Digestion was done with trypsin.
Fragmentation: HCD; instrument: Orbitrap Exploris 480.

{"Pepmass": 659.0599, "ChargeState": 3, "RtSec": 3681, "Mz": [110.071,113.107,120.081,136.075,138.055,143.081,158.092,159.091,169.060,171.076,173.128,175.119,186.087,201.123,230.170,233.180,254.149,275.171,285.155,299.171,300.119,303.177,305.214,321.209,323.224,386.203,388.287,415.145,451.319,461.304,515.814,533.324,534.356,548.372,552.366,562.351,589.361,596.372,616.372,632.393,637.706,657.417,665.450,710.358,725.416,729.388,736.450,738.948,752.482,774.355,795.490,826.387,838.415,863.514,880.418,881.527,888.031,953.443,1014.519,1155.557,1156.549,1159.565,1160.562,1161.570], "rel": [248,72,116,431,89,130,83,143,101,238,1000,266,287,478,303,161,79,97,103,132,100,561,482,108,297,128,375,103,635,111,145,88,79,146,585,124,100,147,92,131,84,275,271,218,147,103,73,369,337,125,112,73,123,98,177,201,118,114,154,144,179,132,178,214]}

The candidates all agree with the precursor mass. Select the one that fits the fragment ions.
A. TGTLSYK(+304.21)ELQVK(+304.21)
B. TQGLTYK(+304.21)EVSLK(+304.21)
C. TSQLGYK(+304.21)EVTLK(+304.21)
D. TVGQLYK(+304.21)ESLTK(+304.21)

D = TVGQLYK(+304.21)ESLTK(+304.21).

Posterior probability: 0.99
Annotation: 173.128 a2 | 451.319 y1 | 552.366 y2 | 305.214 cleaved tag | 201.123 b2 | 136.075 imm Y | 738.948 y7^2+ | 752.482 y4 | 657.417 y6^2+ | 665.450 y3 | 881.527 y5 | 725.416 YK(+304.21)E internal | 299.171 GQL internal | 386.203 b4 | 888.031 y10^2+ | 795.490 y8^2+ | 285.155 VGQ internal | 863.514 y5-H2O | 534.356 y2-H2O